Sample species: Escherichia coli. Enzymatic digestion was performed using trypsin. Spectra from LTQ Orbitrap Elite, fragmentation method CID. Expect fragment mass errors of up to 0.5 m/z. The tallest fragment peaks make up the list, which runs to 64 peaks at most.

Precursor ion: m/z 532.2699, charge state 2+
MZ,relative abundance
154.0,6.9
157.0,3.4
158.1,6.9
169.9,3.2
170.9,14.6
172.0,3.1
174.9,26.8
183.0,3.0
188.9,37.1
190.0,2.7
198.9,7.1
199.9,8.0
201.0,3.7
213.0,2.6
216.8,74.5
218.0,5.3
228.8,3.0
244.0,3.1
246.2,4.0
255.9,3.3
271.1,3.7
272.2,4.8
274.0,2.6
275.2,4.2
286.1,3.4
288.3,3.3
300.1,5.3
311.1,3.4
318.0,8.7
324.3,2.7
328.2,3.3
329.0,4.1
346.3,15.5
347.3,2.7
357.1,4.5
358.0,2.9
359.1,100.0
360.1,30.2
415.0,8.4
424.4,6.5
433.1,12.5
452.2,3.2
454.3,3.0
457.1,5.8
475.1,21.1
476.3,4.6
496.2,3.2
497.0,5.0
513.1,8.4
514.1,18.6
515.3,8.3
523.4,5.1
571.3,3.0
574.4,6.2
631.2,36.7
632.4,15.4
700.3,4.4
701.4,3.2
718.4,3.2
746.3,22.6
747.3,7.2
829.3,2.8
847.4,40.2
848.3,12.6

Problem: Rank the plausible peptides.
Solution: SETDGVEAKK
Probability: 99%
Alternatives: none

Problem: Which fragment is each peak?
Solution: 216.8 (b2); 847.4 (y8); 188.9 (a2); 631.2 (y6); 746.3 (y7); 475.1 (y4); 346.3 (y3); 632.4 (y6 iso1); 848.3 (y8 iso1); 433.1 (b4); 318.0 (b3); 415.0 (b4-H2O); 199.9 (b2-NH3); 747.3 (y7 iso1); 198.9 (b2-H2O); 574.4 (y5); 457.1 (y4-H2O); 300.1 (b3-H2O); 476.3 (y4 iso1); 700.3 (b7-H2O); 275.2 (y2); 328.2 (y3-H2O); 718.4 (b7); 829.3 (y8-H2O)